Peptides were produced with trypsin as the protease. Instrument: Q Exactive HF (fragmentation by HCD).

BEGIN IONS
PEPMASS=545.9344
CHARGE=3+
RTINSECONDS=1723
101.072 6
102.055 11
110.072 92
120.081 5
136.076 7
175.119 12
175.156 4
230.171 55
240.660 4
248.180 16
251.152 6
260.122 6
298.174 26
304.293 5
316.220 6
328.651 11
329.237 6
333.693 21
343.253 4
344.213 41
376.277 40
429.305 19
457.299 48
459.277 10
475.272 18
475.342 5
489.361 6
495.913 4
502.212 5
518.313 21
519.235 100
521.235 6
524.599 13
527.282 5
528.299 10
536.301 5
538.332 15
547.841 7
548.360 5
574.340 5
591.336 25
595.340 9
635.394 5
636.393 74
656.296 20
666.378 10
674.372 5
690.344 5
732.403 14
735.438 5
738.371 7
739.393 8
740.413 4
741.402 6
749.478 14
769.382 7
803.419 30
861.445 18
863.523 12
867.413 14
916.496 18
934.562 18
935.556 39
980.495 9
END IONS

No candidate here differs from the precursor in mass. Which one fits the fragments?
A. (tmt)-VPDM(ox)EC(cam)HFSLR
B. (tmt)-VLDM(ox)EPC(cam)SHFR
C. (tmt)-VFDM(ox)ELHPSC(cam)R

(tmt)-VFDM(ox)ELHPSC(cam)R, candidate C.

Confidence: near certain
Peaks accounted for: 519.235 is y4+; 110.072 is Imm-H; 230.171 is tag ion; 803.419 is b5-CH4SO+; 591.336 is b3+; 656.296 is y5+; 916.496 is b6-CH4SO+; 867.413 is b5+; 524.599 is p-CH4SO+++; 175.119 is y1+; 102.055 is Imm-E; 328.651 is y5++; 980.495 is b6+; 738.371 is b4+; 769.382 is y6+; 329.237 is b1+; 260.122 is y4++; 674.372 is b4-CH4SO+; 120.081 is Imm-F; 502.212 is y4-NH3+